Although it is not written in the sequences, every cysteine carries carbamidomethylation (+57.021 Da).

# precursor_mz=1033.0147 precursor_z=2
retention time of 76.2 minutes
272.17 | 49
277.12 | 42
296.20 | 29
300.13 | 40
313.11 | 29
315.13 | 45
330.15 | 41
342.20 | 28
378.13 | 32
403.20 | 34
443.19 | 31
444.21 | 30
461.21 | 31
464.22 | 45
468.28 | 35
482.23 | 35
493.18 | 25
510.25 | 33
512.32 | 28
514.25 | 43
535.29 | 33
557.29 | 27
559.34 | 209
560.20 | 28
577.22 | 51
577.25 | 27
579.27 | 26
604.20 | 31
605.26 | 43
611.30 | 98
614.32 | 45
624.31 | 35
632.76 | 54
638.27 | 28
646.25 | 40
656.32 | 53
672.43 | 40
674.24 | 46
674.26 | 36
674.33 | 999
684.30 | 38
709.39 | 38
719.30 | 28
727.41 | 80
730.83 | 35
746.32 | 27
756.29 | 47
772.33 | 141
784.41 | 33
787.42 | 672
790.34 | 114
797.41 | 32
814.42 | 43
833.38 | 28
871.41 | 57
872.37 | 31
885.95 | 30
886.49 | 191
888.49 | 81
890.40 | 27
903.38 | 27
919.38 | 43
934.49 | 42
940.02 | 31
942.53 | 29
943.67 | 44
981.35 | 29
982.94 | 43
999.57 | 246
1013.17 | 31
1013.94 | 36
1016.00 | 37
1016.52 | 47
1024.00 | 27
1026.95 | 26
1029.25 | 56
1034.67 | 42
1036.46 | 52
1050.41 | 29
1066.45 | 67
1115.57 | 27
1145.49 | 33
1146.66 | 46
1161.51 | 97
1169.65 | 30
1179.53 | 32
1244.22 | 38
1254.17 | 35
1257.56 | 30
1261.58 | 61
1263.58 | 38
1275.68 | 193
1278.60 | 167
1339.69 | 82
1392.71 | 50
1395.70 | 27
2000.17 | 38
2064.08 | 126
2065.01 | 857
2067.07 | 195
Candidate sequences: {"EFANDNVEFLVLPSDEVK": 0.90}
Modifications: none | Monoisotopic mass: 2064.0052 Da | Matched intensity: 56% | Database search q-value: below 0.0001 | Source protein: Nucleotide-binding universal stress protein, UspA family (SAMN05444388_12132, A0A1M5VZE2) | Position in protein: 209-226 | Residues the ladder does not order: E1-F2, A3-D5, N6-V7, P13-K18
Peak annotations: b2 at 277.12, b3-H2O at 330.15, NDNV internal at 443.19, b5-NH3 at 560.20, b5 at 577.22, y6-H2O at 656.32, b6-NH3 at 674.24, y6 at 674.33, b7-H2O at 772.33, y7 at 787.42, b7 at 790.34, y16-H2O++ at 885.95, y8 at 886.49, b8 at 919.38, y9 at 999.57, parent-H2O++ at 1024.00, b9 at 1066.45, b10-H2O at 1161.51, b10 at 1179.53, b11-NH3 at 1261.58, y11 at 1275.68, b11 at 1278.60, parent at 2065.01

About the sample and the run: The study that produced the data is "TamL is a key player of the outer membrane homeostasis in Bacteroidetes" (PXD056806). The specimen is from Flavobacterium johnsoniae. The sample: medium: CYE medium. Protease used: trypsin. MS/MS acquired on timsTOF Pro.